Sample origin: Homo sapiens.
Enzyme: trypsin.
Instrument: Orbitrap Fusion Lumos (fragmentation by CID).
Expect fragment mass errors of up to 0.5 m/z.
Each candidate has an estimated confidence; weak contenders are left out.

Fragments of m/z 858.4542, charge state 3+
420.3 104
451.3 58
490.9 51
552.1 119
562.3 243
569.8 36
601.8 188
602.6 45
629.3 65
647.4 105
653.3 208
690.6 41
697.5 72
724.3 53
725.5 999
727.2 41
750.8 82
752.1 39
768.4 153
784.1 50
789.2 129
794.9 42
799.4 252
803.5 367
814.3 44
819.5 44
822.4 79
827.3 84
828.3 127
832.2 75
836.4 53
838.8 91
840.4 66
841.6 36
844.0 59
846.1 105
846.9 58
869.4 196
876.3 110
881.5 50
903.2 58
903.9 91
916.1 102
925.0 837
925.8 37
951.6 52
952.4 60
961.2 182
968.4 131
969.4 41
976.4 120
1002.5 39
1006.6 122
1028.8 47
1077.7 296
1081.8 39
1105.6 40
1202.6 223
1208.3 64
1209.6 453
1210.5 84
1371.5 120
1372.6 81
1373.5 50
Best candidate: (tmtpro)-DAAYPPGPPSNPHVTDTTK(tmtpro) (prob. 99%)
Modified residues: a TMTpro tag on the N-terminus and a TMTpro tag on K19
Molecular formula: C102[13C]14H179N25[15N]4O36
Bond coverage: 16 of 18
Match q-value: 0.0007
From protein: Titin (TTN, Q8WZ42)
Organism: Homo sapiens
Fragment matches: 420.3 [b1], 451.3 [y1], 552.1 [y2], 562.3 [b3], 601.8 [y8^2], 629.3 [b10^2], 653.3 [y3], 725.5 [b4], 750.8 [y11^2], 768.4 [y4], 799.4 [y12^2], 803.5 [b13^2], 822.4 [b5], 828.3 [y13^2], 869.4 [y5], 876.3 [y14^2], 903.9 [b15^2], 916.1 [y15-H2O^2], 925.0 [y15^2], 961.2 [b16^2], 968.4 [y6], 969.4 [y6 M+1], 976.4 [b7], 1006.6 [y16^2], 1077.7 [y18^2], 1105.6 [y7], 1202.6 [y8], 1371.5 [b11], 1372.6 [b11 M+1]